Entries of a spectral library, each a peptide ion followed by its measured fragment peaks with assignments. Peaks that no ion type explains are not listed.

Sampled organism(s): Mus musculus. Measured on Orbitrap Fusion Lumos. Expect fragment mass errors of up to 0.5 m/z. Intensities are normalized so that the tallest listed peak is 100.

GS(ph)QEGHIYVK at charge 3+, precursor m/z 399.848
127.04	27	b2-H3PO4
129.10	100	y1-H2O
136.08	95	Y immonium
147.11	83	y1
246.18	47	y2
255.14	31	b3-H3PO4
289.62	39	b6-H3PO4++
330.38	17	y5++
346.17	16	b7-H3PO4++
367.25	20	parent-H3PO4+++
409.28	35	y3
522.33	23	y4
578.20	78	b6-H3PO4
579.24	25	b6-H3PO4 isotope
691.34	25	b7-H3PO4
Est. probability: 99%